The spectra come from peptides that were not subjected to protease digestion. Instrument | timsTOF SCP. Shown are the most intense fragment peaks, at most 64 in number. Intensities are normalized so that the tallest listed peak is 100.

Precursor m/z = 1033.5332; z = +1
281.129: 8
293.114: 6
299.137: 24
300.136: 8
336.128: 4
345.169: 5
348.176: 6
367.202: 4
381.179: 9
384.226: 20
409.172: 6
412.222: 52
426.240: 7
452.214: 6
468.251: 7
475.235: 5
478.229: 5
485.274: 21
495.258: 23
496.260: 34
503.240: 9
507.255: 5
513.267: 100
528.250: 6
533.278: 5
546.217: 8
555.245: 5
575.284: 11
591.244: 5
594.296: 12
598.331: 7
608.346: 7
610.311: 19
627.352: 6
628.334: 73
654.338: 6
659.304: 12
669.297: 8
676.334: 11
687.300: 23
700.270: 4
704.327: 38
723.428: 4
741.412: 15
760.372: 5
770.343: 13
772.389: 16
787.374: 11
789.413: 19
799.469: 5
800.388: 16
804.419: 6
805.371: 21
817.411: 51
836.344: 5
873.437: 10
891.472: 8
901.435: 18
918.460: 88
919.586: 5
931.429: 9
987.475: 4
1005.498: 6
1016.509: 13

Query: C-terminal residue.
P (proline).

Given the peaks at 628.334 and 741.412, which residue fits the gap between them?
A residue mass of 113.084, that of leucine or isoleucine (L/I), matches the observed gap of 113.078.

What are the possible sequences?
YEIPSNLTP
ID confidence: near certain, 99%

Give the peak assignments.
628.334  y6
741.412  y7
293.114  b2
704.327  b6
817.411  b7
918.460  b8
426.240  y4-H2O
513.267  y5-H2O
687.300  b6-NH3
800.388  b7-NH3
901.435  b8-NH3
676.334  a6
789.413  a7
281.129  internal-PSN-H2O
299.137  internal-PSN
412.222  internal-IPSN
300.136  internal-PSN iso1